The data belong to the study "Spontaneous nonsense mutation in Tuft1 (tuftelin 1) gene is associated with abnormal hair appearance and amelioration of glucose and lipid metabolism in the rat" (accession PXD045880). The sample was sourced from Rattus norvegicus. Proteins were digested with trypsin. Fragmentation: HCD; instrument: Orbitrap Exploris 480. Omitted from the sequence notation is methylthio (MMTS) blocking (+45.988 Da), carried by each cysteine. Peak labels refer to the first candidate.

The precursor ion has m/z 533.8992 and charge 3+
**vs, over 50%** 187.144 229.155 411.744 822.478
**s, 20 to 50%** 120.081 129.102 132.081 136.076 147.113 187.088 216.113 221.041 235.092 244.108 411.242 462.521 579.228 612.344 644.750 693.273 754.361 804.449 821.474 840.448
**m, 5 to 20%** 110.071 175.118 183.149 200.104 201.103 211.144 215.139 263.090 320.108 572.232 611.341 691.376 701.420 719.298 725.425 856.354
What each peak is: 175.12 (y1) | 572.23 (y4) | 719.30 (y5) | 856.35 (y6) | 579.23 (y9++) | 644.75 (y10++) | 693.27 (y11++) | 462.52 (y11+++) | 215.14 (b2) | 187.14 (a2) | 110.07 (Imm-H) | 120.08 (Imm-F)
Interpretation: TIPMDGEHFCFTR [99%]
Monoisotopic mass: 1598.6680 Da
Mass error: +4.9 ppm
Intensity explained: 31%
Bonds covered: 7 of 12
From protein: Aldehyde dehydrogenase X, mitochondrial (Aldh1b1, Q66HF8)
Taxon: Rattus norvegicus
Order not fixed by the main ion series: T1-I2, D5-E7, C10-T12